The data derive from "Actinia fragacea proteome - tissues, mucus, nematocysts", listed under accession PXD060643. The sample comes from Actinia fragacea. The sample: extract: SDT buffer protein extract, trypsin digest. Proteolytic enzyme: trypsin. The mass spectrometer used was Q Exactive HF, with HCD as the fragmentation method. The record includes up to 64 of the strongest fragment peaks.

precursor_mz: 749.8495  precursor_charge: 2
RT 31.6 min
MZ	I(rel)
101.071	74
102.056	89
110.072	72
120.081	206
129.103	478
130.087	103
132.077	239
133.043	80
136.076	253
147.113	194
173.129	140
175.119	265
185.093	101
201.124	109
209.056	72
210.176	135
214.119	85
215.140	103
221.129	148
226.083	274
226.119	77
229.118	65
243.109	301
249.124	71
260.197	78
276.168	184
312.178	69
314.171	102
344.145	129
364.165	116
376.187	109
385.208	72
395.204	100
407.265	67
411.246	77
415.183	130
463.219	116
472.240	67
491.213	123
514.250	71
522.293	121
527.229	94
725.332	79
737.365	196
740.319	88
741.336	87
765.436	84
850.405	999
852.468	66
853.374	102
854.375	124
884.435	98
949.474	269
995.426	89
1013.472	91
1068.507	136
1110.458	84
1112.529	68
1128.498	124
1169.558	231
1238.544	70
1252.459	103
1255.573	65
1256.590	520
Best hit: NQSGYVPSNYVDR (0.99)
Modifications: none
Chemical formula: C64H95N19O23
Neutral mass: 1497.684 Da
Order taken from the database: N1-Q2, P7-D12
Marked peaks:
imm(Q)	101.07
imm(Y)	136.08
y1+	175.12
b2-NH3+	226.08
b2+	243.11
prec-NH3++	741.34
y7+	850.41
y8+	949.47
y9+	1112.53
y10+	1169.56
y11+	1256.59